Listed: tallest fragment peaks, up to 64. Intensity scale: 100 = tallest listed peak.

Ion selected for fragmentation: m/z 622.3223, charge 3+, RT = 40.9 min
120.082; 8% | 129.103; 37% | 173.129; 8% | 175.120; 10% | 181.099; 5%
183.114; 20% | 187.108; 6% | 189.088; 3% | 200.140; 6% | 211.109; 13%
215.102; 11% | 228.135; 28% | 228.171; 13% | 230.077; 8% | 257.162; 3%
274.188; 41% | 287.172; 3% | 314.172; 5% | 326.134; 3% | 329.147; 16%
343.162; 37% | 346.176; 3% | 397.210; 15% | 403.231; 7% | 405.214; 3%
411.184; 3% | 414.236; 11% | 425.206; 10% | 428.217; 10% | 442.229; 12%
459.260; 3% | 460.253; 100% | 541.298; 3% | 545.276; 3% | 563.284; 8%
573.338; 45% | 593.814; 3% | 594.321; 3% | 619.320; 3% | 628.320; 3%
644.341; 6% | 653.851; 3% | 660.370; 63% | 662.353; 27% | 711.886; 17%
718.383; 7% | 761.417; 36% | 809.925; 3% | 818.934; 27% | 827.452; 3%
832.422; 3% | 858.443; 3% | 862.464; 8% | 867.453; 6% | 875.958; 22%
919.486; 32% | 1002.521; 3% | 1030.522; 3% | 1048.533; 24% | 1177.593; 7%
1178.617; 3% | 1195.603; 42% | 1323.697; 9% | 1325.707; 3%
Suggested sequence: [Carbamyl]-AIASQRFEGTTSLGEVR
Confidence: firm, 99%
Chemical formula: C78H129N25O28; Calculated monoisotopic mass: 1863.9439 Da; Mass error: +0.6 ppm; Matched intensity: 56%; Backbone bonds with an ion: 13 of 16; Source protein: Vacuolar protein sorting-associated protein 26B (VPS26B, Q4G0F5); Protein's organism: Homo sapiens; Order taken from the database: A3-R6
Identified fragments: 120.082 -> imm F; 175.120 -> y1; 189.088 -> internal-TS; 200.140 -> a2; 228.135 -> b2; 257.162 -> y2-NH3; 274.188 -> y2; 287.172 -> y5++; 403.231 -> y3; 460.253 -> y4; 573.338 -> y5; 660.370 -> y6; 761.417 -> y7; 862.464 -> y8; 867.453 -> y16-NH3++; 875.958 -> y16++; 919.486 -> y9; 1030.522 -> y10-H2O; 1048.533 -> y10; 1177.593 -> y11-H2O; 1195.603 -> y11

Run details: The material is from Homo sapiens. Tandem mass spectra were obtained by HCD.